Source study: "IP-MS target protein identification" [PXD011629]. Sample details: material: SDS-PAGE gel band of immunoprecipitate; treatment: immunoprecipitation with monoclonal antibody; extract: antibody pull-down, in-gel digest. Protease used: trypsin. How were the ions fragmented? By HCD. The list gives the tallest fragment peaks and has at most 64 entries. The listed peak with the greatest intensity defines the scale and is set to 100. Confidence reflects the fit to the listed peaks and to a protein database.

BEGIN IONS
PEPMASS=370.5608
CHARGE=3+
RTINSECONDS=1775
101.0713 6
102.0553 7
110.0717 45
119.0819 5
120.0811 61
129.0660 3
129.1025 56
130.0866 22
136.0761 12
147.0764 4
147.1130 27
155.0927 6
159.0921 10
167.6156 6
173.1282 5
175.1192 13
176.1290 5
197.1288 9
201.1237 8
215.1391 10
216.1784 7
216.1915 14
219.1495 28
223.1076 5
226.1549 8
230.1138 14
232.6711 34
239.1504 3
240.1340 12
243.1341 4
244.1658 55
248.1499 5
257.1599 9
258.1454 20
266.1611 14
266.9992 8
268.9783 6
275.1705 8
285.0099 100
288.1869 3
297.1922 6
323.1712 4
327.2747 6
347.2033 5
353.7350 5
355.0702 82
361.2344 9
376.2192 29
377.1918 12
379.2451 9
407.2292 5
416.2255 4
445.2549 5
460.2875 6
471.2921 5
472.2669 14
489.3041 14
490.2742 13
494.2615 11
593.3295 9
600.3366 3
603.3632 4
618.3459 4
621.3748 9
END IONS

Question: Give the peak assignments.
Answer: 147.1130 y1 +K; 275.1705 y2 +Q; 376.2192 y3 +T; 489.3041 y4 +L; 618.3459 y5 +E; 266.1611 b2 +HK; 379.2451 b3 +L; 621.3748 b5 +LE; 129.1025 y1-H2O; 130.0866 y1-NH3; 257.1599 y2-H2O; 258.1454 y2-NH3; 471.2921 y4-H2O; 600.3366 y5-H2O; 248.1499 b2-H2O; 361.2344 b3-H2O; 603.3632 b5-H2O; 101.0713 imm. Q; 102.0553 imm. E; 110.0717 imm. H

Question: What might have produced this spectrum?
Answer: HKLLELTQK [99%]